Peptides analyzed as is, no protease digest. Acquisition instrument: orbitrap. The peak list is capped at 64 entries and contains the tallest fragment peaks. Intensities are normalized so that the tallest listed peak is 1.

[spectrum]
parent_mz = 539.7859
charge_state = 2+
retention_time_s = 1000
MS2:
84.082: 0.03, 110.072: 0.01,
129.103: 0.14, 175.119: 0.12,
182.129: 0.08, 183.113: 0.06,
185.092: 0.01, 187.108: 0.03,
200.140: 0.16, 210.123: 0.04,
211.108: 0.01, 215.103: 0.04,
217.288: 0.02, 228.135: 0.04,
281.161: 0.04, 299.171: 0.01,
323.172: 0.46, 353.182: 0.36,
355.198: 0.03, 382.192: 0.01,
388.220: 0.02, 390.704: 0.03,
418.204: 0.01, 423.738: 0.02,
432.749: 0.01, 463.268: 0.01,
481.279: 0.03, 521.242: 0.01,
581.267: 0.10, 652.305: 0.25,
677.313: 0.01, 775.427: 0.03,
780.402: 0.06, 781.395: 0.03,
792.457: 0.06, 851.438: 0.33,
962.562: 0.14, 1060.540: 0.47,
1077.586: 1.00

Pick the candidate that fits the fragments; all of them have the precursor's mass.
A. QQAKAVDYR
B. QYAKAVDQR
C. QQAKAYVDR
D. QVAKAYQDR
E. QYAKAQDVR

D
Matched b and y ions by option: 1 for A, 2 for B, 1 for C, 9 for D and 1 for E.

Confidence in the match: 99%
Assignments: 84.08 is Imm-K-NH3 | 175.12 is y1 | 200.14 is a2 | 210.12 is b2-H2O | 211.11 is b2-NH3 | 228.14 is b2 | 281.16 is b3-H2O | 299.17 is b3 | 382.19 is y6-NH3 2+ | 390.70 is y6 2+ | 418.20 is y3 | 481.28 is b5-NH3 | 581.27 is y4 | 652.31 is y5 | 780.40 is y6 | 851.44 is y7